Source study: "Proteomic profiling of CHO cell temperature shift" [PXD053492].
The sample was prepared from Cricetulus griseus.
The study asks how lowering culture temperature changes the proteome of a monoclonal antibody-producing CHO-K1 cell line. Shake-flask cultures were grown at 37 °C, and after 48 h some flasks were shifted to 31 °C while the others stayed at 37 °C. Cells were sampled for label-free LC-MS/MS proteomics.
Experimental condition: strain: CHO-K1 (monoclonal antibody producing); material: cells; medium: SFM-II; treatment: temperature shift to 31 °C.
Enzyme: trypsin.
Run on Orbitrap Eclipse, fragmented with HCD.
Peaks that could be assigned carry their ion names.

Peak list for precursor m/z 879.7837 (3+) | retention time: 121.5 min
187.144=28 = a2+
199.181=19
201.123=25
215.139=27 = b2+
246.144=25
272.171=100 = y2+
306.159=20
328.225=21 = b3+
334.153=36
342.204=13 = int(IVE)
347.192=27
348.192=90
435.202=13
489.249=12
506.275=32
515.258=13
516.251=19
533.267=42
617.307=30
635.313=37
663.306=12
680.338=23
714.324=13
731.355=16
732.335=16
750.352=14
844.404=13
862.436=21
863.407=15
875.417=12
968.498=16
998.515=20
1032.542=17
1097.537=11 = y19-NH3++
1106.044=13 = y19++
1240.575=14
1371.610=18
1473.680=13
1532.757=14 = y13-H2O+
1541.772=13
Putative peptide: TIIVEFAQQGLNAALFYENKDPR (60%)